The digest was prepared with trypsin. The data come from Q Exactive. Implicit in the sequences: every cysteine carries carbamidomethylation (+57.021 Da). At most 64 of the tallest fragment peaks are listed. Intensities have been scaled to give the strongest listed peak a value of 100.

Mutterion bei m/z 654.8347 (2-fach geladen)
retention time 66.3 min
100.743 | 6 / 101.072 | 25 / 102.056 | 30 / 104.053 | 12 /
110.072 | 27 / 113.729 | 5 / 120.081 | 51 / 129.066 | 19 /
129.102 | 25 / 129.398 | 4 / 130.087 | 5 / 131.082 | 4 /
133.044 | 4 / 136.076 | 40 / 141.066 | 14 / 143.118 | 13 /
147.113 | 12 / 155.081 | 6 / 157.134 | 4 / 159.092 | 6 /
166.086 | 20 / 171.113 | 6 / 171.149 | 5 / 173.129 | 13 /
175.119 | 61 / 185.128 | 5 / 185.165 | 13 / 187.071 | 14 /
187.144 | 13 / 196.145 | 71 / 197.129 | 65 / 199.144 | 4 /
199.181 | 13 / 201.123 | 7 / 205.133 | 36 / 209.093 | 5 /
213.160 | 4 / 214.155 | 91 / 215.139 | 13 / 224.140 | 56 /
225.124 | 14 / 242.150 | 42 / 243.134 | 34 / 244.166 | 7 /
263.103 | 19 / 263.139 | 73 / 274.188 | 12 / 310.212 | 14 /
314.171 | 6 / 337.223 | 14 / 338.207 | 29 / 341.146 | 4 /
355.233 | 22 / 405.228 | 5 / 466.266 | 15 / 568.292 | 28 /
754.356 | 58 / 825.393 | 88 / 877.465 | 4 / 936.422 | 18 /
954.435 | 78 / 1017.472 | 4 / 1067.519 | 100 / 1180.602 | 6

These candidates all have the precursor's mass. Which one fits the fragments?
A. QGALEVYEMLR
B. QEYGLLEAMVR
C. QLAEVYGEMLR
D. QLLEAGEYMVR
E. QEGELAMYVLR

Answer D: QLLEAGEYMVR. Matching b and y ions: 2 for A, 4 for B, 4 for C, 11 for D and 2 for E.

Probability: 99%
Marked peaks: 101.072 (a1), 102.056 (E immonium), 104.053 (M immonium), 129.066 (int. AG), 136.076 (Y immonium), 175.119 (y1), 187.071 (int. GE), 214.155 (a2), 215.139 (int. LE-28), 224.140 (b2-18), 225.124 (b2-17), 242.150 (b2), 243.134 (int. LE), 274.188 (y2), 314.171 (int. LEA), 337.223 (b3-18), 338.207 (b3-17), 355.233 (b3), 405.228 (y3), 466.266 (b4-18), 568.292 (y4), 754.356 (y6), 825.393 (y7), 936.422 (y8-18), 954.435 (y8), 1017.472 (b9-18), 1067.519 (y9), 1180.602 (y10)